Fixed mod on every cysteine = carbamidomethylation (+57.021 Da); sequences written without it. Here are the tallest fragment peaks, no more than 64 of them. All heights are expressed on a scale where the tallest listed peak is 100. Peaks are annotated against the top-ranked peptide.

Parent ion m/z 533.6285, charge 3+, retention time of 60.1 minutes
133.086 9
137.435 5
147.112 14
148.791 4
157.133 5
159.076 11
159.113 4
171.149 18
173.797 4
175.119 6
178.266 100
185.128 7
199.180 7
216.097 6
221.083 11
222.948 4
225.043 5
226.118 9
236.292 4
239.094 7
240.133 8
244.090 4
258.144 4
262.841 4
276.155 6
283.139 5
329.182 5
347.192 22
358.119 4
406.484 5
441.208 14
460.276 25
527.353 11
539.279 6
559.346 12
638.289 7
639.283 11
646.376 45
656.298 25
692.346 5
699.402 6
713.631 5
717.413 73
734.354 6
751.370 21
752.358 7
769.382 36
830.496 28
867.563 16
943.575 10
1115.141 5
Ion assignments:
* 147.112 = y1 +K
* 276.155 = y2 +E
* 347.192 = y3 +A
* 460.276 = y4 +I
* 559.346 = y5 +V
* 646.376 = y6 +S
* 717.413 = y7 +A
* 830.496 = y8 +L
* 943.575 = y9 +L
* 159.076 = b2 +SA
* 216.097 = b3 +G
* 441.208 = b5 +PQ
* 656.298 = b7 +SQ
* 769.382 = b8 +L
* 258.144 = y2-H2O
* 329.182 = y3-H2O
* 699.402 = y7-H2O
* 638.289 = b7-H2O
* 751.370 = b8-H2O
* 752.358 = b8-NH3
* 157.133 = LA-CO internal
* 185.128 = LA internal
* 226.118 = PQ internal
* 283.139 = GPQ internal
Proposed sequence: SAGPQSQLLASVIAEK
Match confidence: very high, 99%
Chemical formula: C69H119N19O24
Intensity explained: 59%
Bonds covered: 12 of 15
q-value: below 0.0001
Source protein: Adducin 2 (ADD2, A0A096N0H9)
Residues: 512-527
Order not shown by the fragments: S1-A2, P4-Q5, S6-Q7

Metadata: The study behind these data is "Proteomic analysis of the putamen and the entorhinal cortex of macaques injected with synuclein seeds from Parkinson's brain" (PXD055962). Experimental condition: organism: Papio (baboon). The protein sample was treated with trypsin for digestion. Instrument used: Orbitrap Fusion Lumos. Fragmentation used: HCD.